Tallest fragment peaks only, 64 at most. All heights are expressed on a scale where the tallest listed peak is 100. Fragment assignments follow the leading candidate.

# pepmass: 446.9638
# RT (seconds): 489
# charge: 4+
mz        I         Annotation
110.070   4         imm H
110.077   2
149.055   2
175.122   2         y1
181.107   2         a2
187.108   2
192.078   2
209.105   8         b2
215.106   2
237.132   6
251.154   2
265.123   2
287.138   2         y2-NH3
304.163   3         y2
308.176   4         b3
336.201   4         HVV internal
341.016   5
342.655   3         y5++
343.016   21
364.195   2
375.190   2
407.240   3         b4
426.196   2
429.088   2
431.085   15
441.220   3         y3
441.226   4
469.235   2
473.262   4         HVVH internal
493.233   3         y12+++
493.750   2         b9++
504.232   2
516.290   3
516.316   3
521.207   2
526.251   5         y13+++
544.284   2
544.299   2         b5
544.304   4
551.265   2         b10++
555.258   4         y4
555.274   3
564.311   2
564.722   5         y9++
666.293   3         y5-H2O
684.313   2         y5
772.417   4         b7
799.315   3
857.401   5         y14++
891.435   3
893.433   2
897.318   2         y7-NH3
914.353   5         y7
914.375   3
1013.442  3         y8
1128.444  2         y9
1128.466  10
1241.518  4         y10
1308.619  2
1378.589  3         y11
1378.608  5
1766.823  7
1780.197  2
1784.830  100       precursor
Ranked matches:
1) AHVVHIDVDDENHER	0.99
Chemical formula: C74H113N25O27 | Calculated monoisotopic mass: 1783.8238 Da | Precursor mass error: +1.3 ppm | Backbone bonds with an ion: 14 of 14 | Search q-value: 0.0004 | Residues whose order the peaks leave open: none

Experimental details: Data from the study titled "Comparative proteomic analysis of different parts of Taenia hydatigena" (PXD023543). The sample was sourced from Taenia hydatigena. Cyst parts ground in liquid nitrogen with protease inhibitors, centrifuged, filtered; SDS-PAGE, gel bands in-gel digested; nanoLC-MS/MS on LTQ Orbitrap Velos, DDA top 8, HCD; Mascot search against Taenia solium database, iBAQ label-free quantification. The protease used was trypsin.